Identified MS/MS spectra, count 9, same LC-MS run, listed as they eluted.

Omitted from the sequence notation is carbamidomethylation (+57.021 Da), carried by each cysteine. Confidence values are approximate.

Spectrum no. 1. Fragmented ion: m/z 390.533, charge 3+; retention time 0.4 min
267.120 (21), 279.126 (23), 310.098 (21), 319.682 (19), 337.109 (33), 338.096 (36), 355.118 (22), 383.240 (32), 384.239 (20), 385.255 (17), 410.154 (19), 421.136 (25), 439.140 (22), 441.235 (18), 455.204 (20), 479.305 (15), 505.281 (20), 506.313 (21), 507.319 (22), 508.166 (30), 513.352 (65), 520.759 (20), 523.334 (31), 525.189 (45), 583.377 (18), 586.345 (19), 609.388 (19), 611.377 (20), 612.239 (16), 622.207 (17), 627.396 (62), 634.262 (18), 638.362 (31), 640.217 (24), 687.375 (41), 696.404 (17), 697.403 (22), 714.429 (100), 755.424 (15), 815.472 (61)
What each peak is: y4 513.35 | y5 627.40 | y6 714.43 | y7 815.47 | y9^2+ 505.28 | b3 355.12 | y3-17 383.24 | y6-17 697.40 | b3-18 337.11 | b5-18 525.19 | b6-17 640.22 | b8-17^2+ 455.20 | NLR internal 384.24
Putative peptide: CGHTSNLRPK
Confidence: 99%

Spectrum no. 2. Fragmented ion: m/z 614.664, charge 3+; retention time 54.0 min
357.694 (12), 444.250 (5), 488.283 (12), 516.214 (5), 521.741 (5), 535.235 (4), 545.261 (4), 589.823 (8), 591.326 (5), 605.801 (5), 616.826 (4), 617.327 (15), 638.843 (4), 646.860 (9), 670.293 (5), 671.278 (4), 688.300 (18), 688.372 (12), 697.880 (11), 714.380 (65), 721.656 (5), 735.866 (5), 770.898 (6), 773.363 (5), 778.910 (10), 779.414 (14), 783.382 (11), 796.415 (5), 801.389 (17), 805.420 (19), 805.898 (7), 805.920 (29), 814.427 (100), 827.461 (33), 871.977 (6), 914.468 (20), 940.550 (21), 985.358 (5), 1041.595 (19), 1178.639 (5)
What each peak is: y4 488.28 | y5 617.33 | y6 714.38 | y6^2+ 357.69 | y7 827.46 | y8 940.55 | y9 1041.60 | y10^2+ 589.82 | y11^2+ 646.86 | y13^2+ 778.91 | y14^2+ 814.43 | b7 801.39 | y12-18^2+ 688.37 | y14-18^2+ 805.42 | y14-17^2+ 805.92 | b7-18 783.38 | y13^2+ iso1 779.41
Putative peptide: TIAYTNHTLLPEALER
Confidence: 99%

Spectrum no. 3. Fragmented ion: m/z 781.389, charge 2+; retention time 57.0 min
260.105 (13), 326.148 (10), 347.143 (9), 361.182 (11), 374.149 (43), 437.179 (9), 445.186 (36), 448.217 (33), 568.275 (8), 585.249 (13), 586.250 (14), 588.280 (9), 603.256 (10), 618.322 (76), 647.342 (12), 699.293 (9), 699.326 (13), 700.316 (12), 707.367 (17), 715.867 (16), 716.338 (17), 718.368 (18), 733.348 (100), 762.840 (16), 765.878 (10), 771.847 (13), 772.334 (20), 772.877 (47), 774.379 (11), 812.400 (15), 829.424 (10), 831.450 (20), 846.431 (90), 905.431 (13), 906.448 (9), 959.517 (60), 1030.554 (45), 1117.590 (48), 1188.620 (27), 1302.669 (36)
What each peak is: y3 361.18 | y4 448.22 | y6 618.32 | y7 733.35 | y8 846.43 | y9 959.52 | y10 1030.55 | y11 1117.59 | y12 1188.62 | y13 1302.67 | y14^2+ 715.87 | b2 260.11 | b3 374.15 | b4 445.19 | b6 603.26 | b7 716.34 | b8 829.42 | b6-18 585.25 | b8-17 812.40 | parent-17^2+ 772.88
Putative peptide: MQNASALIDGLSGER
Confidence: 99%

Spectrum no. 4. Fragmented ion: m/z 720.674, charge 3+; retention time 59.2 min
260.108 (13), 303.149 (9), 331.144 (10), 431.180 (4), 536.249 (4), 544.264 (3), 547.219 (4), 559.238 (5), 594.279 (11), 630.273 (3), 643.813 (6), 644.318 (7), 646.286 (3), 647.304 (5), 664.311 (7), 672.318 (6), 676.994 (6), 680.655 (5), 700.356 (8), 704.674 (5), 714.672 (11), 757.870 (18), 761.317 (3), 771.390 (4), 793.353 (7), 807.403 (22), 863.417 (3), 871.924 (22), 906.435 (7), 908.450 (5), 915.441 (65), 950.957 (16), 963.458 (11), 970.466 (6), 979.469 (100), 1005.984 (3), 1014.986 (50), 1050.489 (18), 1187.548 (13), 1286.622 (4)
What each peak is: y4 536.25 | y5 664.31 | y6 793.35 | y7 906.44 | y8 963.46 | y9 1050.49 | y10 1187.55 | y10^2+ 594.28 | y11 1286.62 | y11^2+ 643.81 | y12^2+ 700.36 | y13^2+ 757.87 | y14^2+ 807.40 | y15^2+ 871.92 | y16^2+ 915.44 | y17^2+ 950.96 | y18^2+ 979.47 | y19^2+ 1014.99 | y19^3+ 676.99 | b3 260.11 | b4 331.14 | b6 547.22 | b7 646.29 | b8 761.32 | b17^2+ 863.42 | y18-18^2+ 970.47 | y19-18^2+ 1005.98 | a4 303.15 | parent-18^3+ 714.67 | SEVD internal 431.18 | y11^2+ iso1 644.32
Putative peptide: MAGASEVDIVHSGLEQTMER
Confidence: 99%

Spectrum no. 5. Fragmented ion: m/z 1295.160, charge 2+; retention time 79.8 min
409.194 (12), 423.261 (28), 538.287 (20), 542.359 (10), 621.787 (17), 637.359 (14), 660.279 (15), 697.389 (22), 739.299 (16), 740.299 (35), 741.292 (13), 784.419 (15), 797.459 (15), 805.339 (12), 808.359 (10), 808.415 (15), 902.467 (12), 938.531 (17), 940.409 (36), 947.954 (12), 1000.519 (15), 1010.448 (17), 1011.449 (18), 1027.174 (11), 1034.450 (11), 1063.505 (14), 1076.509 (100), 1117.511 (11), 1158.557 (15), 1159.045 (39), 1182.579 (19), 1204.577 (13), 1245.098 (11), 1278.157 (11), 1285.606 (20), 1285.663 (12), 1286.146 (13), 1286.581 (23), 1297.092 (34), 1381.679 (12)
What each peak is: y3 423.26 | y4 538.29 | y5 637.36 | y6 784.42 | b6 697.39 | b9 938.53 | parent-18^2+ 1286.15
Putative peptide: LIIQNDVAALCNAGHQSFVDYLK
Confidence: 90%

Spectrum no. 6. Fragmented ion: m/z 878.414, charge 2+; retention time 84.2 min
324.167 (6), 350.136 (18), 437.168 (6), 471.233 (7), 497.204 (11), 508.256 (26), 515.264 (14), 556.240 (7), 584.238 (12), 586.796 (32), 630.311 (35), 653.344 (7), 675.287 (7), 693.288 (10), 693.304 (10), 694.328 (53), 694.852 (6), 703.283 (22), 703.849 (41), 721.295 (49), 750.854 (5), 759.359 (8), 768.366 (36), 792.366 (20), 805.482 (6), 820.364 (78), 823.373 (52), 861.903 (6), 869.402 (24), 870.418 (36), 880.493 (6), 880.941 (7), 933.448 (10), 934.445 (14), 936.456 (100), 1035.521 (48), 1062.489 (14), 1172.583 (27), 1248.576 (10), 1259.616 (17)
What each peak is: y4 508.26 | y5 694.33 | y6 823.37 | y7 936.46 | y8 1035.52 | y9 1172.58 | y9^2+ 586.80 | y10 1259.62 | y10^2+ 630.31 | y11^2+ 703.85 | y12^2+ 768.37 | b3 350.14 | b4 497.20 | b5 584.24 | b6 721.30 | b7 820.36 | b8 933.45 | b9 1062.49 | b10 1248.58 | y11-18^2+ 694.85 | y12-18^2+ 759.36 | b6-18 703.28 | a5 556.24 | a6 693.30 | a7 792.37 | parent-18^2+ 869.40 | SHV internal 324.17 | FSHV internal 471.23
Putative peptide: GYEFSHVLEWFADR
Confidence: 99%

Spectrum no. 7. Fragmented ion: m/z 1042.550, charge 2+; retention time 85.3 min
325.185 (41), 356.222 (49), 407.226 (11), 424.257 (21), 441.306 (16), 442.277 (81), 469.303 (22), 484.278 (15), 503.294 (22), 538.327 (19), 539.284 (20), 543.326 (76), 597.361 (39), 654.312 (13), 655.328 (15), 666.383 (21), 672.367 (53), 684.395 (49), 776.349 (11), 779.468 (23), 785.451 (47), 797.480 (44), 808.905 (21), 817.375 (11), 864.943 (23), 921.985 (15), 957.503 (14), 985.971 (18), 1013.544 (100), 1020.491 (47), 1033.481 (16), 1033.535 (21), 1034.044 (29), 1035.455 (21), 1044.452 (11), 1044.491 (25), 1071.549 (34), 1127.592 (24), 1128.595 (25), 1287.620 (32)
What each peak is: y9 1013.54 | y10 1127.59 | y11 1287.62 | y15^2+ 864.94 | b3 356.22 | b4 469.30 | b5 597.36 | b6 684.40 | b7 797.48 | b8 957.50 | b9 1071.55 | b6-18 666.38 | b7-18 779.47 | a4 441.31 | parent-18^2+ 1033.54 | parent-17^2+ 1034.04 | ELLQ internal 484.28 | y10 iso1 1128.60
Putative peptide: LELLQSLCNPTLETPTVR
Confidence: 90%

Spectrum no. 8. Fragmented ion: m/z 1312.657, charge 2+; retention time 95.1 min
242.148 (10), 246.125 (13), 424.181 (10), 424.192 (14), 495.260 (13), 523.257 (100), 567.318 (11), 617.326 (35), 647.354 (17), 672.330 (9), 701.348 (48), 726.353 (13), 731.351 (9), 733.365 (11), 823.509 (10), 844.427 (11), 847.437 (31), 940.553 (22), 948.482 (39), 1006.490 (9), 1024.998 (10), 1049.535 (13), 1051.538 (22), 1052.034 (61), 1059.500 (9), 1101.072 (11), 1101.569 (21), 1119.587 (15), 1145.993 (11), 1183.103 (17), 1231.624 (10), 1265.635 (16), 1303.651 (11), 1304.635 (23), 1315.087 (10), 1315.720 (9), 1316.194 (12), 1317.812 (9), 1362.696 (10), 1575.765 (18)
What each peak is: y6 647.35 | y19^2+ 1051.54 | y20^2+ 1101.07 | b3 424.19 | b4 523.26 | b7 847.44 | b8 948.48 | b9 1049.54 | y13-17^2+ 731.35 | a4 495.26 | parent-18^2+ 1303.65 | y20^2+ iso1 1101.57
Putative peptide: YPYVPNLTTPVDFLNDQSWGGIK
Confidence: 85%

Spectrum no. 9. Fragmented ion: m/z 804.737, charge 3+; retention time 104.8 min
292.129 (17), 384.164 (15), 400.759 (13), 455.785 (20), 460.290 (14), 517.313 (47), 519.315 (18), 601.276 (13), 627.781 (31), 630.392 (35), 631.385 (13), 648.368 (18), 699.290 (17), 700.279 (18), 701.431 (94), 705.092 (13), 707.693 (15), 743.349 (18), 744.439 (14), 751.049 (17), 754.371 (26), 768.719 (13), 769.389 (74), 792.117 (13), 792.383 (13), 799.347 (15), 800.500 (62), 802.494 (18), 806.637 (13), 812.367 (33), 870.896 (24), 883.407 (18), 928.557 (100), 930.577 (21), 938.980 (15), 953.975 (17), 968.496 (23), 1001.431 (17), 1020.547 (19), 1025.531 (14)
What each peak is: y4 460.29 | y5 517.31 | y6 630.39 | y7 701.43 | y8 800.50 | y8^2+ 400.76 | y9 928.56 | b5 699.29 | b6 812.37 | b7 883.41 | y9-18^2+ 455.79
Putative peptide: FVECYIAEQNMVQVAIGIATR
Confidence: 90%

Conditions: Material from Adineta vaga was analysed. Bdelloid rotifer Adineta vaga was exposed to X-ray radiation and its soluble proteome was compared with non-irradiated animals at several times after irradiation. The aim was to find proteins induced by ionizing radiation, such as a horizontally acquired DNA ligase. Recorded for this sample: material: whole animal soluble protein extract. Digested with trypsin. For these measurements the instrument was timsTOF Pro.